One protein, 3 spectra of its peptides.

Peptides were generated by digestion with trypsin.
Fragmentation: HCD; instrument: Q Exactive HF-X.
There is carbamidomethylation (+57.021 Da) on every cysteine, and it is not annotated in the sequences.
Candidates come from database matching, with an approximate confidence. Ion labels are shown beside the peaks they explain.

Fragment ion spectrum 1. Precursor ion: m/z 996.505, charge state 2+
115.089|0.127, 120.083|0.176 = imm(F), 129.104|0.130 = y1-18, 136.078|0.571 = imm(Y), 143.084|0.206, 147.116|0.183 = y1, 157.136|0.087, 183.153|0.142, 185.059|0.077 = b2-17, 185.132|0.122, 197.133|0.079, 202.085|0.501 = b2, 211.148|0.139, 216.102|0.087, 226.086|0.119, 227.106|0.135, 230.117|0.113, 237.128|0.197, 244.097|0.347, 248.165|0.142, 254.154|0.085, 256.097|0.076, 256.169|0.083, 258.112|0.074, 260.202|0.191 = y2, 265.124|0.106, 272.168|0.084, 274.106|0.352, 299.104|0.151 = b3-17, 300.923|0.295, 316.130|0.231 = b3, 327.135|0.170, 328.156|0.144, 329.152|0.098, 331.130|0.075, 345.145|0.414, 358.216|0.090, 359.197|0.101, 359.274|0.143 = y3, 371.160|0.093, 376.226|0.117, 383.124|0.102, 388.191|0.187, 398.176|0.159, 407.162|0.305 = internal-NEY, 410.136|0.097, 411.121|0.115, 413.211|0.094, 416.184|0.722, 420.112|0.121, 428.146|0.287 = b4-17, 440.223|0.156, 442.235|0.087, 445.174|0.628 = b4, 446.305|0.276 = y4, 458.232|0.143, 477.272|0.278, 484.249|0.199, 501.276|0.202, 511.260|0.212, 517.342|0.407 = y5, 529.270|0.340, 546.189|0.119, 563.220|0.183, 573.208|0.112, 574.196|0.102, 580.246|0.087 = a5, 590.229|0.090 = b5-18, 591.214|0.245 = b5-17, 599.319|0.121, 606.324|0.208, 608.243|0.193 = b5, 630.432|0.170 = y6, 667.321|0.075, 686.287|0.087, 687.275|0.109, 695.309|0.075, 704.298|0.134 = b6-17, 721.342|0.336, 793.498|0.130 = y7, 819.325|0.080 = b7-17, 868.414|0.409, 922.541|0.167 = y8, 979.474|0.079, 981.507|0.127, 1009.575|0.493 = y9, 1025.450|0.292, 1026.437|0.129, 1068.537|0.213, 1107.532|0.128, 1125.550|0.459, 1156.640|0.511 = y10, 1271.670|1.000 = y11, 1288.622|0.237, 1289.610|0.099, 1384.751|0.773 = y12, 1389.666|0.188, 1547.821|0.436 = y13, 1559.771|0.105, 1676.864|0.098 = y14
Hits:
  SNNEYLDFSEYIASVIK, 0.90

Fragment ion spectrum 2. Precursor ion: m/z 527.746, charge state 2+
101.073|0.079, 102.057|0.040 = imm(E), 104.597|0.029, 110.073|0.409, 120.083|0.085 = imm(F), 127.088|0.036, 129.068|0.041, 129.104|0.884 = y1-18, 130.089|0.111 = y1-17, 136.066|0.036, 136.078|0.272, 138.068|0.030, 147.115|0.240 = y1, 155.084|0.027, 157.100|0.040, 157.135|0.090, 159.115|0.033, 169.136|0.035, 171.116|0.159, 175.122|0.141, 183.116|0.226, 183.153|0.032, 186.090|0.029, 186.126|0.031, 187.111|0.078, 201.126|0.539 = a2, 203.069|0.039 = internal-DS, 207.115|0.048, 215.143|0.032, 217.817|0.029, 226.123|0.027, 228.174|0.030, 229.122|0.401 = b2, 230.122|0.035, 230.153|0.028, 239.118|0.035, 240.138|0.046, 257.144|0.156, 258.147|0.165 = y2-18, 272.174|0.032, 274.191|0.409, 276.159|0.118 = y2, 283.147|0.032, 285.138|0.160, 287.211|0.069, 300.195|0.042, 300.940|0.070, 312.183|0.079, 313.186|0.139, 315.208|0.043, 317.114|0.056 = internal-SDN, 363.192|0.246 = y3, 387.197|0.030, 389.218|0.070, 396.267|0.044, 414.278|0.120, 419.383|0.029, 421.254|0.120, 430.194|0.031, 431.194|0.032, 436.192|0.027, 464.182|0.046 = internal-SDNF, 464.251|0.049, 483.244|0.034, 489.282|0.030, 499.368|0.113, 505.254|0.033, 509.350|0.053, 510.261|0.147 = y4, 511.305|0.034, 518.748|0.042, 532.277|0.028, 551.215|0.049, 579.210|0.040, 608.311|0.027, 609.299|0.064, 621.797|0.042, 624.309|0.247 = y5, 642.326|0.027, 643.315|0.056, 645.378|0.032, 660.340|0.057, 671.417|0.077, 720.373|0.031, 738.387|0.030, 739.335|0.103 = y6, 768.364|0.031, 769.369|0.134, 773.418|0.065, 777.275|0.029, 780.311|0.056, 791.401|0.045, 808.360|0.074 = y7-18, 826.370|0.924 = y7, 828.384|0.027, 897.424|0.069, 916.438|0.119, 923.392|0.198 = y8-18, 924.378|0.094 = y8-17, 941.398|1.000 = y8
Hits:
  IDSDNFSEK, 0.99

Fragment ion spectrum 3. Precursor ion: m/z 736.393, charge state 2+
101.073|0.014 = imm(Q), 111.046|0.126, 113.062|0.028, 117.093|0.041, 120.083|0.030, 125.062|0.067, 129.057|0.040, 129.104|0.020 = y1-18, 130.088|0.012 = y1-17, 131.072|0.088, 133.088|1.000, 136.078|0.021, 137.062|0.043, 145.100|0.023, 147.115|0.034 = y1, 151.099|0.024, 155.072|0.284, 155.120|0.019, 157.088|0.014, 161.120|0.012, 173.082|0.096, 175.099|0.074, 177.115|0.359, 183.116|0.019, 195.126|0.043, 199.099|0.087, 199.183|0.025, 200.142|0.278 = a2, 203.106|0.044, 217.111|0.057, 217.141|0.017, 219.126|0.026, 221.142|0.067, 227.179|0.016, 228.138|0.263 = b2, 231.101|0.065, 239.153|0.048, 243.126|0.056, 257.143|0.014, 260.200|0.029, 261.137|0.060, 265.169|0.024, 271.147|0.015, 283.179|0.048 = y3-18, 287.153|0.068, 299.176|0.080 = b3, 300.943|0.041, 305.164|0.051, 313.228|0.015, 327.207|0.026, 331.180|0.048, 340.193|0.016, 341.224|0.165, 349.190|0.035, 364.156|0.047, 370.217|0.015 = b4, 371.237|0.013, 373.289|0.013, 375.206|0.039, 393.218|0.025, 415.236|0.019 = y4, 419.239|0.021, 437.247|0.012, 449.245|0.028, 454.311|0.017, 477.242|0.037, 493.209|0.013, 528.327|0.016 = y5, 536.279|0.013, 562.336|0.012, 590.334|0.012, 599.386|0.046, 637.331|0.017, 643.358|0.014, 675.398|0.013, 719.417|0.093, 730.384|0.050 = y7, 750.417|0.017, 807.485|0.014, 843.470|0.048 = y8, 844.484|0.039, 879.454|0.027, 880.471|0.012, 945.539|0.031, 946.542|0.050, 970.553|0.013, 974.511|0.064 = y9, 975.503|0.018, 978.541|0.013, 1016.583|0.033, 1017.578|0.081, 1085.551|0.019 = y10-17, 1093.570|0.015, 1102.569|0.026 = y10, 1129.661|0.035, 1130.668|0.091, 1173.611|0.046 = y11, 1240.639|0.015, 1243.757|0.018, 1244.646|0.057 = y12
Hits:
  NIAAQMLSDINGPK, 0.99
Probably co-isolated: NLIIATGSTPIEIK/2 at m/z 735.44, with y2 260.200, b3 341.224, b4 454.311, y5 599.386, y8 844.484, y9 945.539, y10 1016.583, y11 1129.661

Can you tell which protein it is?
Uncharacterized protein (CNY62_00430, A0A1D2L5Z1, Brochothrix thermosphacta).

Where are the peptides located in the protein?
NIAAQMLSDINGPK (177-190), IDSDNFSEK (241-249), SNNEYLDFSEYIASVIK (414-430).

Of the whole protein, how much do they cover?
40 of 516 residues covered (8%).